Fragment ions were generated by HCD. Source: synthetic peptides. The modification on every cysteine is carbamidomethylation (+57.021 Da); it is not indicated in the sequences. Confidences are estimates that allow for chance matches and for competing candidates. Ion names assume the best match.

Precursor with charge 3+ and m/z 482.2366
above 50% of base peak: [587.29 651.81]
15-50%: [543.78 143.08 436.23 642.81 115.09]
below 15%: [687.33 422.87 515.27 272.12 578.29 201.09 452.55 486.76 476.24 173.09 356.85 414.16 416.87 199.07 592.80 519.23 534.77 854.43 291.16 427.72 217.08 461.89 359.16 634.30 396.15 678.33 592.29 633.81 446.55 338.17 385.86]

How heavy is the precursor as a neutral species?
1443.688 Da, which is the difference m/z − 1.00728 multiplied by 3.

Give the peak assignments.
y4: 519.23
y5^2 +R: 338.17
y7^2 +PV: 436.23
y8^2 +T: 486.76
y9^2 +G: 515.27
y10^2 +G: 543.78
y11^2 +S: 587.29
y12^2 +E: 651.81
y13^2 +A: 687.33
b2 +AA: 143.08
b3 +E: 272.12
b4 +S: 359.16
b12^2: 592.29
y7-NH3: 854.43
y7-NH3^2: 427.72
y10-H2O^2: 534.77
y11-H2O^2: 578.29
y12-H2O^2: 642.81
y13-H2O^2: 678.33
a2: 115.09
precursor-H2O^3: 476.24
internal AE-CO: 173.09
internal ES-H2O: 199.07
internal AE: 201.09
internal ES: 217.08

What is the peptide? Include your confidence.
AAESGGTPVRPCSR
Confidence: confident

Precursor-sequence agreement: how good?
The theoretical value, m/z 482.2369, yields a relative error of -0.6 ppm.